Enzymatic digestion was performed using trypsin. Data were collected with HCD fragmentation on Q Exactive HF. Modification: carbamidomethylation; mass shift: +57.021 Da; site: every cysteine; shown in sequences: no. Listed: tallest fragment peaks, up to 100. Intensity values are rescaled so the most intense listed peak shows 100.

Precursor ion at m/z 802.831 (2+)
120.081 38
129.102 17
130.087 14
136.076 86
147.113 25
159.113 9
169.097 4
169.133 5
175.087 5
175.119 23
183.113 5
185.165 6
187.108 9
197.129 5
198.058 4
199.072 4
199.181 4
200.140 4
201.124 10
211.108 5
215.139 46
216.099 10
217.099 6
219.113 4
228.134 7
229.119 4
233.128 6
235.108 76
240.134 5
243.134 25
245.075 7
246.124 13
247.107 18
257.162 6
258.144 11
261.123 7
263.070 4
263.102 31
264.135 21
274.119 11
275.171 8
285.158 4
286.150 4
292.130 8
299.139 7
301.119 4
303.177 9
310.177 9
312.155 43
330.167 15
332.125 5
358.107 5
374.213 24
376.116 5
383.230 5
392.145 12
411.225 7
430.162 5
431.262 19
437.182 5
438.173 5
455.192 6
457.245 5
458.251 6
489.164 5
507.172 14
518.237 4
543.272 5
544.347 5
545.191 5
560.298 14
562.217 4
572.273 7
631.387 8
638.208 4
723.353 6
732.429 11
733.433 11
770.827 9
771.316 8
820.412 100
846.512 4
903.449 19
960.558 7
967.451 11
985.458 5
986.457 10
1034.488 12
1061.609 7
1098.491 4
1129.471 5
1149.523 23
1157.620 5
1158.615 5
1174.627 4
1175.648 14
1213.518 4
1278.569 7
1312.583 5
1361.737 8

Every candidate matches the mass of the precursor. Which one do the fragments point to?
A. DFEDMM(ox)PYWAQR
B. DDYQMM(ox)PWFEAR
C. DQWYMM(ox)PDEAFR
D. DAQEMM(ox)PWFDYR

Option A. Ion types: b and y; matched: 13 for A, 1 for B, 1 for C and 1 for D.

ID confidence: 0.98
Peak assignments:
| m/z | ion |
|---|---|
| 120.08 | immonium F |
| 136.08 | immonium Y |
| 175.12 | y(1) |
| 235.11 | a(2) |
| 263.10 | b(2) |
| 286.15 | y(2)-NH3 |
| 303.18 | y(2) |
| 358.11 | internal-EDM-H2O |
| 374.21 | y(3) |
| 376.12 | internal-EDM |
| 392.15 | b(3) |
| 489.16 | b(4)-H2O |
| 507.17 | b(4) |
| 518.24 | internal-PYWA |
| 543.27 | y(4)-NH3 |
| 560.30 | y(4) |
| 638.21 | b(5) |
| 723.35 | y(5) |
| 770.83 | precursor-CH4SO++ |
| 820.41 | y(6) |
| 903.45 | y(7)-CH4SO |
| 967.45 | y(7) |
| 1034.49 | y(8)-CH4SO |
| 1098.49 | y(8) |
| 1213.52 | y(9) |